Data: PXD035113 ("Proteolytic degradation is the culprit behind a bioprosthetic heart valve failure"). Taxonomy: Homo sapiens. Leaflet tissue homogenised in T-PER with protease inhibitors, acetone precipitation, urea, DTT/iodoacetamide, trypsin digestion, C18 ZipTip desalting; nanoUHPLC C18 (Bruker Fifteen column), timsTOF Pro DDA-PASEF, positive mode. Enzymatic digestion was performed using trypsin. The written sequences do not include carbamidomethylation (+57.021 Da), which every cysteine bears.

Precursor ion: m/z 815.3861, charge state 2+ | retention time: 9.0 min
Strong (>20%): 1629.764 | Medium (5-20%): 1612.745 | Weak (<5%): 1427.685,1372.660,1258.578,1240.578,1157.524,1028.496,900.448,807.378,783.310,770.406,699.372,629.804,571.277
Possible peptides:
#1 NSGLTEEEAKHCVR (confidence 90%)
Modifications: only the fixed ones
Chemical formula: C65H108N22O25S
Calculated monoisotopic mass: 1628.7577 Da
Error: -0.0 ppm
Intensity explained: 88%
From protein: Complement component C6 (C6, P13671)
Measured neutral mass: 1628.758 Da
Order not fixed by the main ion series: N1-L4, H11-R14
Peak assignments: {"571.28": "y4", "699.37": "y5 +K", "770.41": "y6 +A", "1028.50": "y8 +EE", "1157.52": "y9 +E", "1258.58": "y10 +T", "629.80": "y10^2", "1240.58": "y10-H2O", "1629.76": "parent"}